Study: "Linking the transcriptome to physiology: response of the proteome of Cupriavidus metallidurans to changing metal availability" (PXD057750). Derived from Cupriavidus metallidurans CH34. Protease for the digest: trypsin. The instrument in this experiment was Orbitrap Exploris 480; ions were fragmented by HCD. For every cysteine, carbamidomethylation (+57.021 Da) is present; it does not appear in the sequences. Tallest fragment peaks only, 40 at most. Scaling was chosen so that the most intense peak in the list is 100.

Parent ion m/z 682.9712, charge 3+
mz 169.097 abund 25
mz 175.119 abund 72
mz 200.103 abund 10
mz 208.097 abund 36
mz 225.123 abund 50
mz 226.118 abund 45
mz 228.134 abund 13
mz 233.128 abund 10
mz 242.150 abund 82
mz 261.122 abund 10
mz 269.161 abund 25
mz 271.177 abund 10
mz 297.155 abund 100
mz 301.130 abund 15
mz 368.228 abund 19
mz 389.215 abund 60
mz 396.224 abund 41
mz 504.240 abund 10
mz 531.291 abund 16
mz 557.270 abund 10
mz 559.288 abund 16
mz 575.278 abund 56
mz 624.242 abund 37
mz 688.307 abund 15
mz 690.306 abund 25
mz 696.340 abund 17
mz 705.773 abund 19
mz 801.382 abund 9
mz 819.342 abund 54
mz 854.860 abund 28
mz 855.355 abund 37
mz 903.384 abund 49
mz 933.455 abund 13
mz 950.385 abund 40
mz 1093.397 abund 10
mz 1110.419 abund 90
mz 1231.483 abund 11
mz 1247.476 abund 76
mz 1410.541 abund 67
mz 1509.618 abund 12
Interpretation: LQPAGAVYHCMEDADVDR (prob. 0.99)
Mods: only the fixed ones; Molecular formula: C85H131N25O30S2; Calculated mass: 2045.8935 Da; Mass error: -0.8 ppm; Explained intensity: 86%; Cleavages seen: 13 of 17; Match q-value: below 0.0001; Protein's organism: Cupriavidus metallidurans; Order not fixed by the main ion series: L1-Q2, A4-A6, V16-D17
Peak labels:
mz 169.097 abund 25 <int. PA>
mz 175.119 abund 72 <y(1)+>
mz 200.103 abund 10 <int. AGA>
mz 208.097 abund 36 <n/a>
mz 225.123 abund 50 <b(2)-NH3+>
mz 226.118 abund 45 <int. QP>
mz 228.134 abund 13 <int. GAV>
mz 233.128 abund 10 <n/a>
mz 242.150 abund 82 <b(2)+>
mz 261.122 abund 10 <n/a>
mz 269.161 abund 25 <n/a>
mz 271.177 abund 10 <n/a>
mz 297.155 abund 100 <int. QPA>
mz 301.130 abund 15 <int. YH>
mz 368.228 abund 19 <n/a>
mz 389.215 abund 60 <y(3)+>
mz 396.224 abund 41 <int. PAGAV>
mz 504.240 abund 10 <y(4)+>
mz 531.291 abund 16 <n/a>
mz 557.270 abund 10 <y(5)-H2O+>
mz 559.288 abund 16 <int. PAGAVY>
mz 575.278 abund 56 <y(5)+>
mz 624.242 abund 37 <y(10)++>
mz 688.307 abund 15 <n/a>
mz 690.306 abund 25 <y(6)+>
mz 696.340 abund 17 <n/a>
mz 705.773 abund 19 <y(11)++>
mz 801.382 abund 9 <n/a>
mz 819.342 abund 54 <y(7)+>
mz 854.860 abund 28 <y(15)++>
mz 855.355 abund 37 <y(15)++ isotope>
mz 903.384 abund 49 <y(16)++>
mz 933.455 abund 13 <n/a>
mz 950.385 abund 40 <y(8)+>
mz 1093.397 abund 10 <y(9)-NH3+>
mz 1110.419 abund 90 <y(9)+>
mz 1231.483 abund 11 <n/a>
mz 1247.476 abund 76 <y(10)+>
mz 1410.541 abund 67 <y(11)+>
mz 1509.618 abund 12 <y(12)+>